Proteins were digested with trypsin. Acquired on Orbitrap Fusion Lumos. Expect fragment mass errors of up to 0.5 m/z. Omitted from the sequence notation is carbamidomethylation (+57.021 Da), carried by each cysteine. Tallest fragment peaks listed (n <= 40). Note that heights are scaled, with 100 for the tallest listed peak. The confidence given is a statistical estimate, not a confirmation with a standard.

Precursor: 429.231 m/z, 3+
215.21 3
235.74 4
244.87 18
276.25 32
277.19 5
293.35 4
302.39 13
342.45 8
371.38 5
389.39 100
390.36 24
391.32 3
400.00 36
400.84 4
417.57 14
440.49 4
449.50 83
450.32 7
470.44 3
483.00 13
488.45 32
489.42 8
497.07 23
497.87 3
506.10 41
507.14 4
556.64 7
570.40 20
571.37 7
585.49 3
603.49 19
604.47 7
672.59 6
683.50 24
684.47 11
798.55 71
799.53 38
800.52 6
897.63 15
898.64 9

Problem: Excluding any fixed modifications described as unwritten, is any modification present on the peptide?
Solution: None to report.

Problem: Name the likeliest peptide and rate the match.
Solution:
1. KYYDLDVLTR (secure)

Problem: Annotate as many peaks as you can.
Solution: y4++ at 244.87; y2 at 276.25; y5-H2O++ at 293.35; y5++ at 302.39; b5++ at 342.45; y3-H2O at 371.38; y3 at 389.39; y3 isotope at 390.36; b6++ at 400.00; b7-H2O++ at 440.49; b7++ at 449.50; y4-H2O at 470.44; y4 at 488.45; y4 isotope at 489.42; b8-H2O++ at 497.07; b8++ at 506.10; b9++ at 556.64; b4 at 570.40; b4 isotope at 571.37; y5-H2O at 585.49; y5 at 603.49; y5 isotope at 604.47; b5 at 683.50; b5 isotope at 684.47; b6 at 798.55; b6 isotope at 799.53; b7 at 897.63; b7 isotope at 898.64

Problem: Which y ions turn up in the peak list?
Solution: y2, y3, y4 and y5.

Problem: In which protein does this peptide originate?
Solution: 23 kDa subunit of oxygen evolving system of photosystem II (SELMODRAFT_136349, D8TBL6), residues 158 to 167 (shared; other genes: 1).

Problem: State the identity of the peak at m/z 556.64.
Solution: The signal at m/z 556.64 is annotated b9++: the first 9 residues (KYYDLDVLT), charge 2+.